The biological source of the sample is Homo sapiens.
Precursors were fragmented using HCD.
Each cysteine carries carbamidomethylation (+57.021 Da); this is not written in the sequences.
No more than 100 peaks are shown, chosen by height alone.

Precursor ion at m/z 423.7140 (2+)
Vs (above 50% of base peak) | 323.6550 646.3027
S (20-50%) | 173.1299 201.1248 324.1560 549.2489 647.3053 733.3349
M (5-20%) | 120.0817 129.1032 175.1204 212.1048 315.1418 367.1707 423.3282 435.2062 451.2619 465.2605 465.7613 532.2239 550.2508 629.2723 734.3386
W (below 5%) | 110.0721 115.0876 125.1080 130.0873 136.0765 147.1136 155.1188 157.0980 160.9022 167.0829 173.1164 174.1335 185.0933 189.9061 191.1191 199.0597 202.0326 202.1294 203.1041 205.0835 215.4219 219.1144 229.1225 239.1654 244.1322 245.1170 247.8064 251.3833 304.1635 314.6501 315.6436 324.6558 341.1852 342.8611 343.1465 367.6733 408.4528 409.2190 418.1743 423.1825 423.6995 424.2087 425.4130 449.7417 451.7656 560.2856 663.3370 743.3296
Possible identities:
  ISPNMER: 0.99
Modified residues: none
Elemental formula: C34H59N11O12S
Bonds covered: 6 of 6
Protein's organism: Homo sapiens
Measured neutral mass: 845.413 Da
Order not fixed by the main ion series: none
What each peak is: y1 at 175.1204 | y2 at 304.1635 | y3 at 435.2062 | y4 at 549.2489 | y5 at 646.3027 | y5^2 at 323.6550 | y6 at 733.3349 | y6^2 at 367.1707 | b2 at 201.1248 | y3-17 at 418.1743 | y4-17 at 532.2239 | y5-17 at 629.2723 | y5-18^2 at 314.6501 | y5-17^2 at 315.1418 | a2 at 173.1299 | int(SP-28) at 157.0980 | int(SP-18) at 167.0829 | int(SP) at 185.0933 | int(PN) at 212.1048 | int(PNM) at 343.1465 | a2+i at 174.1335 | b2+i at 202.1294 | y5-17^2+i at 315.6436 | y5^2+i at 324.1560 | y5^2+2i at 324.6558 | y6^2+i at 367.6733 | y4+i at 550.2508 | y5+i at 647.3053 | y6+i at 734.3386